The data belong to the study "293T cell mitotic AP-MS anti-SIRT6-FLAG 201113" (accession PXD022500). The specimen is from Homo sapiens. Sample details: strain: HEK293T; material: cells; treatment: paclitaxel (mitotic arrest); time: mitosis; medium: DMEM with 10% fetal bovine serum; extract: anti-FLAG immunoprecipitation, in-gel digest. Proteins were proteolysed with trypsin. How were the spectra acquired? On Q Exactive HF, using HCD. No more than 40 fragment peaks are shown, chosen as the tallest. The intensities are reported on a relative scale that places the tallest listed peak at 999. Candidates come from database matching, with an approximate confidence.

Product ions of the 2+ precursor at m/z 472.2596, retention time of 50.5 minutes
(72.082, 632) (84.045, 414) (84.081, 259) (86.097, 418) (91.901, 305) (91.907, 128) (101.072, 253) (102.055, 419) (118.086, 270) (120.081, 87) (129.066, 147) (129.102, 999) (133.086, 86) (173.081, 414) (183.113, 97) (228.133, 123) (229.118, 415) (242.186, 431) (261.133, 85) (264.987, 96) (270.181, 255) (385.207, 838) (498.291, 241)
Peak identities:
y1 +V 118.086
b2 +(cam)-VL 270.181
b3 +D 385.207
b4 +L 498.291
y2-H2O 228.133
y2-NH3 229.118
a1 129.102
a2 242.186
Imm-V 72.082
Imm-E-H2O 84.045
Imm-L/I 86.097
Imm-Q 101.072
Imm-E 102.055
Rank 1: (cam)-VLDLAEQV
How sure: moderate
Precursor neutral mass: 942.505 Da